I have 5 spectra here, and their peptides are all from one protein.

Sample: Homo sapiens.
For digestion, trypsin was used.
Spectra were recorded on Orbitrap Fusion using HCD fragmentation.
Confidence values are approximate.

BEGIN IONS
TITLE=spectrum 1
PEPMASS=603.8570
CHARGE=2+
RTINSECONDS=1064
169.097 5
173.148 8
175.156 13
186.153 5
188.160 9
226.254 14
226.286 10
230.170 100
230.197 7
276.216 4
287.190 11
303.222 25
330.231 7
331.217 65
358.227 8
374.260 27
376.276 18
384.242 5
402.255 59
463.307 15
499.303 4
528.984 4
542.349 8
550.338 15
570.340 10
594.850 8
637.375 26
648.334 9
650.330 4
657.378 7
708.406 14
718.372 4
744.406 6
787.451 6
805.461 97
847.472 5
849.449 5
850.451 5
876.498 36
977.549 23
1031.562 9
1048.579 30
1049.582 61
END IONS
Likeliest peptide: (+229.16)-TAPASSSK(+229.16) (prob. 0.99)
Peak assignments:
376.276 y1
463.307 y2
550.338 y3
637.375 y4
708.406 y5
805.461 y6
876.498 y7
331.217 b1
402.255 b2
499.303 b3
570.340 b4
657.378 b5
744.406 b6
787.451 y6-H2O
384.242 b2-H2O
303.222 a1
374.260 a2
542.349 a4
594.850 p-H2O²⁺
169.097 internal AP
230.170 intact tag

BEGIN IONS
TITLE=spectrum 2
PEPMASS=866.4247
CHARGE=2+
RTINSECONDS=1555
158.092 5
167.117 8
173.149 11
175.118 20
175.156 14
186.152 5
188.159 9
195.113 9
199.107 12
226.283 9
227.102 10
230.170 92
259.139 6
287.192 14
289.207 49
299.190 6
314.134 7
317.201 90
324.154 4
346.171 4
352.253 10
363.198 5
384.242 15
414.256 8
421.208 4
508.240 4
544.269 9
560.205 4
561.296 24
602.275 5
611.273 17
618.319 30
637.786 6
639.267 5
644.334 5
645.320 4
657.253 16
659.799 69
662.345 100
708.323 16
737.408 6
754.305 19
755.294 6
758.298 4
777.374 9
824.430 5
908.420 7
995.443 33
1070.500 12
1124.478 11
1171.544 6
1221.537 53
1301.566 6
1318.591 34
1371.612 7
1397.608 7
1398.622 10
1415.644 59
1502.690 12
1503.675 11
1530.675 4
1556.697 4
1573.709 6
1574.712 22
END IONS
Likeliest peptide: (+229.16)-SPPPESMDTPTSTR (prob. 0.99)
Peak assignments:
175.118 y1
363.198 y3
561.296 y5
662.345 y6
777.374 y7
908.420 y8
995.443 y9
1124.478 y10
1221.537 y11
611.273 y11²⁺
1318.591 y12
659.799 y12²⁺
1415.644 y13
708.323 y13²⁺
317.201 b1
414.256 b2
737.408 b5
824.430 b6
1070.500 b8
1171.544 b9
158.092 y1-NH3
259.139 y2-NH3
346.171 y3-NH3
544.269 y5-NH3
644.334 y6-H2O
645.320 y6-NH3
1301.566 y12-NH3
1398.622 y13-NH3
289.207 a1
167.117 internal PP-CO
195.113 internal PP
199.107 internal TP
227.102 internal PE
314.134 internal PES
324.154 internal PPE
421.208 internal PPPE
508.240 internal PPPES
657.253 internal PPESMD
230.170 intact tag

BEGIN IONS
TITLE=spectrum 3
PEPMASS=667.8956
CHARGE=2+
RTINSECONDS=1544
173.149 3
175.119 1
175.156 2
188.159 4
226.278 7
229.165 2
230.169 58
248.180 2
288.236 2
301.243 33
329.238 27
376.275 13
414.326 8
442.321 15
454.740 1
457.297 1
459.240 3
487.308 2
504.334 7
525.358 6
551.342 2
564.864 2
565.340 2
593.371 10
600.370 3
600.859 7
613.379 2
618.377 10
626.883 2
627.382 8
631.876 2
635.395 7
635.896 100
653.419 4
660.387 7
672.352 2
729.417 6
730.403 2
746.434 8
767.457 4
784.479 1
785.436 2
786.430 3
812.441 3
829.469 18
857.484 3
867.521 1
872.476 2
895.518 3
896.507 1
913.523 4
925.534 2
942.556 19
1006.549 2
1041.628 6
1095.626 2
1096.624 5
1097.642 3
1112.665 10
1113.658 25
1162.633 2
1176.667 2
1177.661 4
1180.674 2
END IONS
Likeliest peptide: (+229.16)-VLM(+15.99)QNQK(+229.16) (prob. 0.99)
Peak assignments:
376.275 y1
504.334 y2
618.377 y3
746.434 y4
1006.549 y6
329.238 b1
442.321 b2
487.308 y2-NH3
829.469 y5-CH4SO
942.556 y6-CH4SO
525.358 b3-CH4SO
653.419 b4-CH4SO
767.457 b5-CH4SO
895.518 b6-CH4SO
301.243 a1
414.326 a2
635.896 p-CH4SO²⁺
230.169 intact tag

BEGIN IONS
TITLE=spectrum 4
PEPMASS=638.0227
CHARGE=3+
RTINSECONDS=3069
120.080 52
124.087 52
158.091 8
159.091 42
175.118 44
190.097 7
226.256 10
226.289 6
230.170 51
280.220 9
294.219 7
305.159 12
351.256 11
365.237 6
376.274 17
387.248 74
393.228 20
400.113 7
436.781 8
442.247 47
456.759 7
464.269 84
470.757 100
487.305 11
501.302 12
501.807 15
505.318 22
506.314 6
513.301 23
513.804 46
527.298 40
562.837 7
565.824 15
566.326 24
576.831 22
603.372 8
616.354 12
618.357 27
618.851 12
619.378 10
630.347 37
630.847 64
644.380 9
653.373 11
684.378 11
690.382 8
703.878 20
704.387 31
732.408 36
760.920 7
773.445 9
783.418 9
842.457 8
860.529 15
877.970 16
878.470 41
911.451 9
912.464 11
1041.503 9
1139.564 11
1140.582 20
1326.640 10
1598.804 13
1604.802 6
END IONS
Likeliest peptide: (+229.16)-K(+229.16)ADVEEEFLAFR (prob. 0.99)
Peak assignments:
175.118 y1
393.228 y3
506.314 y4
653.373 y5
911.451 y7
1139.564 y9
294.219 b1²⁺
387.248 b3²⁺
436.781 b4²⁺
501.302 b5²⁺
565.824 b6²⁺
630.347 b7²⁺
703.878 b8²⁺
158.091 y1-NH3
305.159 y2-NH3
120.080 imm(F)
230.170 intact tag
501.807 b5²⁺ M+1

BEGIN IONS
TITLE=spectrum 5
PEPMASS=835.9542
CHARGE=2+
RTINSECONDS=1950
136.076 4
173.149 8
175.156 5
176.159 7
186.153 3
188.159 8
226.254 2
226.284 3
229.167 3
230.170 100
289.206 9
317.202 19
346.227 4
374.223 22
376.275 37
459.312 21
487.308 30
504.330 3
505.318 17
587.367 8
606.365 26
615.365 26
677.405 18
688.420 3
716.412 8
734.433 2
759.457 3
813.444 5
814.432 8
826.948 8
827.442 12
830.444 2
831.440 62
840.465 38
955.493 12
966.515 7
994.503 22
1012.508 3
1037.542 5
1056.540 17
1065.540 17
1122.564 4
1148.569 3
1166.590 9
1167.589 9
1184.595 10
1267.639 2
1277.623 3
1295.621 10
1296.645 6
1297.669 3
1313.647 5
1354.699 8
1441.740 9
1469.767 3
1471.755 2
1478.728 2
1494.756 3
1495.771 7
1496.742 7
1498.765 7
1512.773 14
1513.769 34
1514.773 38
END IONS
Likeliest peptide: (+229.16)-SGLQTDYATEK(+229.16) (prob. 0.99)
Peak assignments:
376.275 y1
505.318 y2
606.365 y3
677.405 y4
840.465 y5
955.493 y6
1056.540 y7
1184.595 y8
1354.699 y10
317.202 b1
374.223 b2
487.308 b3
615.365 b4
716.412 b5
831.440 b6
994.503 b7
1065.540 b8
1166.590 b9
1295.621 b10
1148.569 b9-H2O
1277.623 b10-H2O
289.206 a1
346.227 a2
459.312 a3
587.367 a4
688.420 a5
1037.542 a8
1267.639 a10
826.948 p-H2O²⁺
827.442 p-NH3²⁺
136.076 imm(Y)
230.170 intact tag
1167.589 b9 M+1

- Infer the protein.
  Proliferation marker protein Ki-67 (MKI67, P46013).